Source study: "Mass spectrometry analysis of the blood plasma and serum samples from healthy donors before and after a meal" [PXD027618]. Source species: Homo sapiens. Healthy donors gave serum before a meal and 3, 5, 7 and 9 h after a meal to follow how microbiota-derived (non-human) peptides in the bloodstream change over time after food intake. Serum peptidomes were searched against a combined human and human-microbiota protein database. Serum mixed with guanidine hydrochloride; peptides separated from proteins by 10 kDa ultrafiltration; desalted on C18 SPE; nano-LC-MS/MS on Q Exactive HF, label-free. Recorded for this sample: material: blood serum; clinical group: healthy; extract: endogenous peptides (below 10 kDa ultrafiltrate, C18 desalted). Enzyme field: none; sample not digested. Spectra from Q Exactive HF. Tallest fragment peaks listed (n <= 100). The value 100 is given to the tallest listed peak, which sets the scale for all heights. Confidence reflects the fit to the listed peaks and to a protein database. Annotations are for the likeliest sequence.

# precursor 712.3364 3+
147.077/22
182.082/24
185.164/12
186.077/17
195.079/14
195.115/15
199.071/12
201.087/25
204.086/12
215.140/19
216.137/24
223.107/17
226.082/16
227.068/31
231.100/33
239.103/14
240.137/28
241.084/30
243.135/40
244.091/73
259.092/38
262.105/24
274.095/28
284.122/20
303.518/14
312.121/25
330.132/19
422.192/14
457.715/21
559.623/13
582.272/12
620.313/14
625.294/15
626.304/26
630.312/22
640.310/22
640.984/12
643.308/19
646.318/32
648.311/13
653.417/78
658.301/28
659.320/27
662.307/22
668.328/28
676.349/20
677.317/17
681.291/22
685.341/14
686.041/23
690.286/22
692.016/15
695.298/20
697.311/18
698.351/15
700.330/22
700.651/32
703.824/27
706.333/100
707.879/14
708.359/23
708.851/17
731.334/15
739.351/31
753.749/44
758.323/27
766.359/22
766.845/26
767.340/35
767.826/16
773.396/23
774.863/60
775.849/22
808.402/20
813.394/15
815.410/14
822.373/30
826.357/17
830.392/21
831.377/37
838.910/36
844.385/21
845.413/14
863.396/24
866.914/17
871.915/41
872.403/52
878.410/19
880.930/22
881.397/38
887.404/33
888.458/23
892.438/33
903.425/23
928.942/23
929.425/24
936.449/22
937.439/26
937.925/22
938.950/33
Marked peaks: y(2) +EN at 262.11; y(11)++ at 646.32; y(12)++ +D at 703.82; y(13)++ +A at 739.35; y(14)++ +A at 774.86; y(15)++ +K at 838.91; y(16)++ +E at 903.43; y(17)++ +A at 938.95; y(17)+++ at 626.30; b(2) +EE at 259.09; b(3) +A at 330.13; b(6) +EKA at 658.30; b(8) +AD at 844.39; b(14)++ at 767.34; b(15)++ +K at 831.38; b(17)++ +VI at 937.44; y(2)-H2O at 244.09; y(7)-NH3 at 773.40; y(14)-NH3++ at 766.36; y(15)-NH3++ at 830.39; b(2)-H2O at 241.08; b(3)-H2O at 312.12; b(8)-H2O at 826.36; b(14)-H2O++ at 758.32; b(15)-H2O++ at 822.37; b(16)-H2O++ at 871.92; b(16)-NH3++ at 872.40; b(17)-NH3++ at 928.94; a(2) at 231.10; a(6) at 630.31; p-H2O+++ at 706.33
ID: EEAEKAADESERGMKVIEN [99%]
PTMs: none
Elemental formula: C86H143N25O36S
Theoretical neutral mass: 2133.9848 Da
Bond coverage: 10 of 18
Order not shown by the fragments: E9-M14, V16-I17, E18-N19